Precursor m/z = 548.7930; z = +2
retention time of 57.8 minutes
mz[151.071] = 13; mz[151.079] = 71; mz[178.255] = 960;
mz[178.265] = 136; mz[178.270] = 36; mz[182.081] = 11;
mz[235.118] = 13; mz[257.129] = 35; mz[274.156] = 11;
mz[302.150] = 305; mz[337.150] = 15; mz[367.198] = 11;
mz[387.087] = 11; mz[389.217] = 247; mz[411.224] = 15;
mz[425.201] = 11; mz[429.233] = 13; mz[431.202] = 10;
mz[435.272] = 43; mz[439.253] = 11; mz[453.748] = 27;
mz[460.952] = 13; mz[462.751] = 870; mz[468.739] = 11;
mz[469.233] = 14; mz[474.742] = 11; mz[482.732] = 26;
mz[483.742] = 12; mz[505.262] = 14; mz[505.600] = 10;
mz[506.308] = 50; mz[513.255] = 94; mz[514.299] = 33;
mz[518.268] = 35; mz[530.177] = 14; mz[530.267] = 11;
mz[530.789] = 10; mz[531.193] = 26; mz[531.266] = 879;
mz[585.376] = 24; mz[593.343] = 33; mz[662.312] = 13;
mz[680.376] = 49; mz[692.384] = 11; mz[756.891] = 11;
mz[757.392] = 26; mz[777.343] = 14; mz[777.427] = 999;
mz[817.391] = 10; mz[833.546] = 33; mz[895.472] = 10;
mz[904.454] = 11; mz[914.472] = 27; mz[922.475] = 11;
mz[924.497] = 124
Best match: ATFPSSAFLR [99%]
Modified residues: none
Elemental formula: C51H77N13O14
Theoretical neutral mass: 1095.5713 Da
Cleavages seen: 7 of 9
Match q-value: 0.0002
Species: Homo sapiens
Neutral mass: 1095.571 Da
Residues whose order the peaks leave open: A1-T2, F8-L9
Annotated peaks:
y3 435.272
y4 506.308
y5 593.343
y6 680.376
y7 777.427
y7^2 389.217
y8 924.497
y8^2 462.751
b7 662.312
b9 922.475
y8-H2O^2 453.748
b3-H2O 302.150
b9-H2O 904.454

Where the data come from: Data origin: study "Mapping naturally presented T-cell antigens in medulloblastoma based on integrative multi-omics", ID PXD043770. Derived from Homo sapiens. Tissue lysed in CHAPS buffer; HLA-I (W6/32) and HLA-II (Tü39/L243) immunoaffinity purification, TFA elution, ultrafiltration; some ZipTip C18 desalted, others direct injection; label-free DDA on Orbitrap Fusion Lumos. Sample details: material: brain tumor tissue; clinical group: medulloblastoma; extract: HLA class I immunoprecipitation (W6/32). Prep note: protease digestion skipped. The instrument in this experiment was Orbitrap Fusion Lumos; ions were fragmented by CID.